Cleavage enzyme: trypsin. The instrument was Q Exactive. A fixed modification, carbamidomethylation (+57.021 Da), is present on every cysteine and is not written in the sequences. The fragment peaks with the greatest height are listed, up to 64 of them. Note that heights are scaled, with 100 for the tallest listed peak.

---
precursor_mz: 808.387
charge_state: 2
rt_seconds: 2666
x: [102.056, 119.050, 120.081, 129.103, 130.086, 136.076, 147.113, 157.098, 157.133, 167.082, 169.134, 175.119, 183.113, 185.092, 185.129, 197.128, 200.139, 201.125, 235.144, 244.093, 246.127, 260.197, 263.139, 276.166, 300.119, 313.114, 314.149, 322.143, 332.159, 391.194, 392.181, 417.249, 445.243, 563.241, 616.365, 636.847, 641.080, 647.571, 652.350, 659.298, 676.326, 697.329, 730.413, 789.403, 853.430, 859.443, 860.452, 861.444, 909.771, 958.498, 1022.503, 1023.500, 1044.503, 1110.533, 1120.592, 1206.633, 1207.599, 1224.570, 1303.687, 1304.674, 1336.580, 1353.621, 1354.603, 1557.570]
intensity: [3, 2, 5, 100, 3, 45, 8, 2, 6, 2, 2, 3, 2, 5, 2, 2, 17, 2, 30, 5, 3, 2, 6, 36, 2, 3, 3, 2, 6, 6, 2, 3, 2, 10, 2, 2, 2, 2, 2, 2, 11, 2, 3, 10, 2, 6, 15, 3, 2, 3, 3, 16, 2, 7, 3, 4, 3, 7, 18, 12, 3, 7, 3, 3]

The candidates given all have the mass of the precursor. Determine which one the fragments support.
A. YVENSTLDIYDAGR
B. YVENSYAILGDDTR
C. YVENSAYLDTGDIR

Select B (YVENSYAILGDDTR).

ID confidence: 99%
Matched peaks: immonium Y 136.076, y2 276.166, a2 235.144, y9 1023.500, y8 860.452, y6 676.326, y5 563.241, y7 789.403, y11 1224.570, y12 1353.621, b10 1110.533, b2 263.139, y3 391.194, int EN 244.093, immonium E 102.056, y12-NH3 1336.580, y1 175.119, b3 392.181, y6-NH3 659.298
Probable co-eluting peptide: IAKPSFIENNELLK (2+, m/z 808.46): y1 147.113, b2 185.129, y2 260.197, y5 616.365, y6 730.413, y10 1206.633, y11 1303.687